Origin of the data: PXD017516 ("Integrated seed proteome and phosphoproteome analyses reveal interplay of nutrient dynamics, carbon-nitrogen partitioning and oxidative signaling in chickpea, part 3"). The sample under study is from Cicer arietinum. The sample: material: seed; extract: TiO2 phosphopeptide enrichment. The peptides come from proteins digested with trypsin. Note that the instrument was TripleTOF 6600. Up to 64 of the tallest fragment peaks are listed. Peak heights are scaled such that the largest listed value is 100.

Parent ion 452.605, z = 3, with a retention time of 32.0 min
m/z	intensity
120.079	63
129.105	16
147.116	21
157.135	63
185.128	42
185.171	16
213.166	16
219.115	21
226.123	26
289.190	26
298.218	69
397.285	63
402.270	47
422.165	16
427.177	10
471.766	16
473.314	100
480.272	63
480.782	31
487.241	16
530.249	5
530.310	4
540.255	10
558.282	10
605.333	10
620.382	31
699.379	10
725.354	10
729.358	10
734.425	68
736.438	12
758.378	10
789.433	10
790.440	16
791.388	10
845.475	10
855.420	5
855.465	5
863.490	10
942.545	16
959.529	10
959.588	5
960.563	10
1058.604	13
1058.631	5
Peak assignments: y1 = 147.116; y3 = 289.190; y4 = 402.270; y5 = 473.314; y6 = 620.382; y7 = 734.425; y9 = 959.529; y9²⁺ = 480.272; y10 = 1058.604; b2 = 185.128; b3 = 298.218; b4 = 397.285; b7 = 736.438; y9-NH3²⁺ = 471.766; a2 = 157.135; int. FA = 219.115; immonium F = 120.079
Sequence: ALIVPQNFAIAAK [0.99]
Modifications: none | Formula: C64H106N16O16 | Explained intensity: 69% | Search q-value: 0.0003 | Neutral mass: 1354.793 Da | Residues whose order the peaks leave open: A1-L2, P5-Q6